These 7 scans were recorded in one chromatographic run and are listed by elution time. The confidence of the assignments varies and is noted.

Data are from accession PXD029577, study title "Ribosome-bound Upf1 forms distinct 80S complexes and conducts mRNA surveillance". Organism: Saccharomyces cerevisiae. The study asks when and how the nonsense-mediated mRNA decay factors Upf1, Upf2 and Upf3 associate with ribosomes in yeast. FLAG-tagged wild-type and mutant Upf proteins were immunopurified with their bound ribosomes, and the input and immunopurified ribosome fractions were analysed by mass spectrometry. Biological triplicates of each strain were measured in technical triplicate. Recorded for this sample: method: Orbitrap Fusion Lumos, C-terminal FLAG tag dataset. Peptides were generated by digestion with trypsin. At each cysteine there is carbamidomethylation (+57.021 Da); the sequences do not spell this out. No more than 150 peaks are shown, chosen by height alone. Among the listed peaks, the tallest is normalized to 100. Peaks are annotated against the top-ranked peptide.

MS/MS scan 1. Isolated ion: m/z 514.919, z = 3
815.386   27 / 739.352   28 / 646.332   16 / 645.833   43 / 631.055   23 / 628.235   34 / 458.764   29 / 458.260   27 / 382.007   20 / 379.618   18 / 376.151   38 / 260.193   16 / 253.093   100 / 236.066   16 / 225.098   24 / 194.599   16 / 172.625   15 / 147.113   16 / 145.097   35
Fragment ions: 147.113 is y1 +K, 260.193 is y2 +L, 458.260 is y8²⁺, 645.833 is y11²⁺ +PYD, 253.093 is b2 +DH, 628.235 is b5 +PYD, 225.098 is a2, 376.151 is internal PYD, 458.764 is y8²⁺ iso1, 646.332 is y11²⁺ iso1
Sequences that fit:
1. DHPYDPEKDSVLK [highly likely]
Mods: none
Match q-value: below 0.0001
Source protein: V-type proton ATPase subunit F (VMA7, P39111)

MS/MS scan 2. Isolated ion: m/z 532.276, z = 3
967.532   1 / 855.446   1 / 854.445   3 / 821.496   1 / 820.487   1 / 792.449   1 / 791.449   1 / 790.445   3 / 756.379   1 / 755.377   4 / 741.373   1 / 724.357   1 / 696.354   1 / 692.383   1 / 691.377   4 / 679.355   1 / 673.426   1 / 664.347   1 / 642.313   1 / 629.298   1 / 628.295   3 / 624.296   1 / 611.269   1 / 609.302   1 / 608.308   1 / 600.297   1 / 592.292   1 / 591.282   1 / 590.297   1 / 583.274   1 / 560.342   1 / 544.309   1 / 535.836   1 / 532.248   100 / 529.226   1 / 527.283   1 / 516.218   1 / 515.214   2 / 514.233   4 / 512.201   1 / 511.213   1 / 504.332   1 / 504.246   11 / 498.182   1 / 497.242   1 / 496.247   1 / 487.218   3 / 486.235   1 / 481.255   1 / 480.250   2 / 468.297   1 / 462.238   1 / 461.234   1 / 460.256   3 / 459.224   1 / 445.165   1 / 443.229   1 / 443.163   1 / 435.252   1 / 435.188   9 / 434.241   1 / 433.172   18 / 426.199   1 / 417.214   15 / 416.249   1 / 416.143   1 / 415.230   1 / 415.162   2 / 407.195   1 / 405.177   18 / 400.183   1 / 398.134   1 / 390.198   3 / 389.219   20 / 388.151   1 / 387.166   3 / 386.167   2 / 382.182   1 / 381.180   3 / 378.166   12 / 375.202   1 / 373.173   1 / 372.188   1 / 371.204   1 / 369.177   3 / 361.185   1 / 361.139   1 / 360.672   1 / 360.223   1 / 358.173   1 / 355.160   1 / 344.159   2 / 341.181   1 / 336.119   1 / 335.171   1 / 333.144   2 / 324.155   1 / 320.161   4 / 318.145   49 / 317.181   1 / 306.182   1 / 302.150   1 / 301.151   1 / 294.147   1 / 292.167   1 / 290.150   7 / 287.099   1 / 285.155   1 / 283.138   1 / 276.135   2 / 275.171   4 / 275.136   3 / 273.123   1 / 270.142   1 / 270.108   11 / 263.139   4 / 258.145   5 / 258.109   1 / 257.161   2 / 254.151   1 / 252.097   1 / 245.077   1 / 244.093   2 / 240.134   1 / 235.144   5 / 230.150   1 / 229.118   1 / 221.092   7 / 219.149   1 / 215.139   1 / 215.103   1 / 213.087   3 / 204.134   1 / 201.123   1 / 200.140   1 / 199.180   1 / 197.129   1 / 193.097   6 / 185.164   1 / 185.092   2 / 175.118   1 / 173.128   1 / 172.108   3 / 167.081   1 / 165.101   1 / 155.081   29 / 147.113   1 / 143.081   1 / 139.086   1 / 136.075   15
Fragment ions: 147.113 is y1 +K, 294.147 is y2 +M(+15.99), 381.180 is y3 +S, 480.250 is y4 +V, 608.308 is y5 +Q, 755.377 is y6 +F, 854.445 is y7 +V, 967.532 is y8 +L, 229.118 is b2 +VE, 515.214 is b5 +DGN, 628.295 is b6 +I, 741.373 is b7 +L, 230.150 is y2-CH4SO, 317.181 is y3-CH4SO, 416.249 is y4-CH4SO, 462.238 is y4-H2O, 544.309 is y5-CH4SO, 590.297 is y5-H2O, 591.282 is y5-NH3, 691.377 is y6-CH4SO, 790.445 is y7-CH4SO, 498.182 is b5-NH3, 611.269 is b6-NH3, 724.357 is b7-NH3, 201.123 is a2, 487.218 is a5, 600.297 is a6, 382.182 is y3 iso1, 481.255 is y4 iso1, 516.218 is b5 iso1, 629.298 is b6 iso1, 692.383 is y6-CH4SO iso1, 756.379 is y6 iso1, 791.449 is y7-CH4SO iso1, 792.449 is y7-CH4SO iso2, 855.446 is y7 iso1
Sequences that fit:
1. VEDGNILVFQVSM(+15.99)K [highly likely]
Mods: oxidation on M13
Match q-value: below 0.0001
Source protein: Large ribosomal subunit protein uL23 (RPL25, P04456)

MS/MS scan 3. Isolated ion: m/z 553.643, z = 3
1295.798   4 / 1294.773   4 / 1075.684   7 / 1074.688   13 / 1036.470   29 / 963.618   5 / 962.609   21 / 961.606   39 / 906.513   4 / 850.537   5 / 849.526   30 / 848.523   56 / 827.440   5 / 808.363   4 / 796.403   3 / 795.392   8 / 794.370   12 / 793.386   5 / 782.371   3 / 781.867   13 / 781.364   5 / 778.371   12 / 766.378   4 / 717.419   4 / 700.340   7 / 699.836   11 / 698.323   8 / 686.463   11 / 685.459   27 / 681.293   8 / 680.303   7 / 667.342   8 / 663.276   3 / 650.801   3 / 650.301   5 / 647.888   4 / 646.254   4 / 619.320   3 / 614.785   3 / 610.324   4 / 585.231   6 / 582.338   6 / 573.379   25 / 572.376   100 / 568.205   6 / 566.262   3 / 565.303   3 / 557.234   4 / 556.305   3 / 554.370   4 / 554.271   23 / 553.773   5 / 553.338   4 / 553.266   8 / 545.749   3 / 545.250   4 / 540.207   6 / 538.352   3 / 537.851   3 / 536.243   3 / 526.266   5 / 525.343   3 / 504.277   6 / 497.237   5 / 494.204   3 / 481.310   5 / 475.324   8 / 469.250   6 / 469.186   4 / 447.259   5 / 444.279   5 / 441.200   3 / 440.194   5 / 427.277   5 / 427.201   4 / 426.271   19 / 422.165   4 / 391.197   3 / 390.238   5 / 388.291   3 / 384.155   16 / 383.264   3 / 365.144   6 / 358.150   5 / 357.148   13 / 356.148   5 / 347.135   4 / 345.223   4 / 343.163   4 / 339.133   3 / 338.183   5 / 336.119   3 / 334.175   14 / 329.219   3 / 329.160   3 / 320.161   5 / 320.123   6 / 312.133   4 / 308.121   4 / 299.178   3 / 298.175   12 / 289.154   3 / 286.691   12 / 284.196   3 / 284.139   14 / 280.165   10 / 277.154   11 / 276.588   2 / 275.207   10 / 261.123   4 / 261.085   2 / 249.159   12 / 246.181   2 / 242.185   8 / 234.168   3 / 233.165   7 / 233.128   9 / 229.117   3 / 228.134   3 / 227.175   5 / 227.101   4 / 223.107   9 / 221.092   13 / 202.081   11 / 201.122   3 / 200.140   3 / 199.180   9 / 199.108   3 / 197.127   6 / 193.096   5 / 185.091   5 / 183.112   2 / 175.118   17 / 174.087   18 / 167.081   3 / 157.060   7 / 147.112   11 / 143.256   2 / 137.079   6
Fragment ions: 147.112 is y1 +K, 275.207 is y2 +K, 388.291 is y3 +L, 475.324 is y4 +S, 572.376 is y5 +P, 286.691 is y5²⁺, 685.459 is y6 +L, 848.523 is y7 +Y, 961.606 is y8 +I, 481.310 is y8²⁺, 1074.688 is y9 +I, 537.851 is y9²⁺, 1294.773 is y11 +GY, 647.888 is y11²⁺, 202.081 is b2 +NS, 365.144 is b3 +Y, 422.165 is b4 +G, 585.231 is b5 +Y, 347.135 is b3-H2O, 568.205 is b5-NH3, 680.303 is b6-H2O, 681.293 is b6-NH3, 793.386 is b7-H2O, 794.370 is b7-NH3, 174.087 is a2, 557.234 is a5, 167.081 is internal PS-H2O, 183.112 is internal SL-H2O, 185.091 is internal PS, 193.096 is internal YG-CO, 199.180 is internal II-CO, 201.122 is internal SL, 221.092 is internal YG, 227.175 is internal II, 242.185 is internal LK, 249.159 is internal YI-CO, 277.154 is internal YI, 280.165 is internal LPS-H2O, 298.175 is internal LPS, 308.121 is internal SYG, 329.219 is internal SLK, 334.175 is internal GYI, 384.155 is internal YGY, 390.238 is internal YII, 426.271 is internal PSLK, 447.259 is internal GYII, 497.237 is internal YGYI, 299.178 is internal LPS iso1, 427.277 is internal PSLK iso1, 538.352 is y9²⁺ iso1, 573.379 is y5 iso1, 686.463 is y6 iso1, 849.526 is y7 iso1, 850.537 is y7 iso2, 962.609 is y8 iso1, 963.618 is y8 iso2, 1075.684 is y9 iso1
Sequences that fit:
1. NSYGYIIYLPSLKK [almost certain]
Mods: none
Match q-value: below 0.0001

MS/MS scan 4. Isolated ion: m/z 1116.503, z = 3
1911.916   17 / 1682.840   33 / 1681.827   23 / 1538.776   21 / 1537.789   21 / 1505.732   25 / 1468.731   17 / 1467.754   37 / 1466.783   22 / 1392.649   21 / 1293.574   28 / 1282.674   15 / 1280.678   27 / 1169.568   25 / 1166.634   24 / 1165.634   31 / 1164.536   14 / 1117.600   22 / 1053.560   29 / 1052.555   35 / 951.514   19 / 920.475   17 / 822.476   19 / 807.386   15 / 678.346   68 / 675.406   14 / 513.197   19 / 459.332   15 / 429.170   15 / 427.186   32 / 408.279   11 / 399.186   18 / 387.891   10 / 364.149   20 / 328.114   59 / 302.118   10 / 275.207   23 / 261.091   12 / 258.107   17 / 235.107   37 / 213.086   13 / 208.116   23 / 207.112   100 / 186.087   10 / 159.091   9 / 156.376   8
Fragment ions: 275.207 is y2 +KK, 459.332 is y4 +AL, 675.406 is y6 +TD, 822.476 is y7 +F, 951.514 is y8 +E, 1052.555 is y9 +T, 1165.634 is y10 +L, 1280.678 is y11 +D, 1537.789 is y13 +AW, 1681.827 is y15 +GS, 235.107 is b2 +SF, 364.149 is b3 +E, 207.112 is a2, 186.087 is internal NA, 213.086 is internal PD, 328.114 is internal PDD, 159.091 is immonium W, 208.116 is a2 iso1, 1053.560 is y9 iso1, 1166.634 is y10 iso1, 1682.840 is y15 iso1
Sequences that fit:
1. SFETDNADMPDDVTQGSAWDLTEFTDALKK [highly likely]
Mods: none
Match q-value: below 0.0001
Source protein: Translation machinery-associated protein 46 (TMA46, Q12000)

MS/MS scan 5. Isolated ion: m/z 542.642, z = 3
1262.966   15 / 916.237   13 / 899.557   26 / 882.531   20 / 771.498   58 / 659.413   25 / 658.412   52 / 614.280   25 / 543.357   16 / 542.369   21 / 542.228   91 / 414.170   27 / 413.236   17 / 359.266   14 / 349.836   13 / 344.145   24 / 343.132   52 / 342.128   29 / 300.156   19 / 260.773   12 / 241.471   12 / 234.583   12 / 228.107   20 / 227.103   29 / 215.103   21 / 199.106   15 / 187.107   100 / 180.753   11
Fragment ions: 359.266 is y3 +LVK, 658.412 is y6 +ALD, 771.498 is y7 +I, 899.557 is y8 +Q, 215.103 is b2 +DV, 344.145 is b3 +E, 614.280 is b6 +VNG, 882.531 is y8-NH3, 187.107 is a2, 300.156 is internal ALD, 659.413 is y6 iso1
Sequences that fit:
1. DVEVNGLQIALDLVK [almost certain]
Mods: none
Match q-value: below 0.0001
Source protein: Exportin-1 (CRM1, P30822)

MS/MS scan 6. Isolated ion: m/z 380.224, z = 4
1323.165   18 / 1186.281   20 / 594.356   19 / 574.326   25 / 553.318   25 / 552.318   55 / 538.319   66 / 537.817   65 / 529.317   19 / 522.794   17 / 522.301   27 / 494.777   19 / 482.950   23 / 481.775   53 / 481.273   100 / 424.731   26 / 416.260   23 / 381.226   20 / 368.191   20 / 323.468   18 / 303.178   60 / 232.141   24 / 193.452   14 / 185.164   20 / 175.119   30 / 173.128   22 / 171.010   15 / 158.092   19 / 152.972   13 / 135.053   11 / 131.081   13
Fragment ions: 175.119 is y1 +R, 303.178 is y3 +GA, 416.260 is y4 +I, 158.092 is y1-NH3
Sequences that fit:
1. NLLSVAYKNVIGAR [about even]

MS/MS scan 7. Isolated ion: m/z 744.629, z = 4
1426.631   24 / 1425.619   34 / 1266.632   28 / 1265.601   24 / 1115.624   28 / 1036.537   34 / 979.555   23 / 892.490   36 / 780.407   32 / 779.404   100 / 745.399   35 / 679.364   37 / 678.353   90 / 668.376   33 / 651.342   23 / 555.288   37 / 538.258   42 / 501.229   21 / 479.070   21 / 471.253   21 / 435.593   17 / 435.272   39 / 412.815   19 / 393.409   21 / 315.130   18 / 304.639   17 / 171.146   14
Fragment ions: 435.272 is y3 +LFR, 678.353 is y6 +GAD, 779.404 is y7 +T, 892.490 is y8 +L, 1036.537 is y10 +GS, 1265.601 is y13 +GGD, 1425.619 is y14 +C, 555.288 is b6, 668.376 is b7 +I, 538.258 is b6-NH3, 651.342 is b7-NH3, 780.407 is y7 iso1, 1426.631 is y14 iso1
Sequences that fit:
1. QAAGNLISQGIDALVVCGGDGSLTGADLFR [highly likely]
Mods: only the fixed ones
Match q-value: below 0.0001
Source protein: ATP-dependent 6-phosphofructokinase subunit alpha (PFK1, P16861)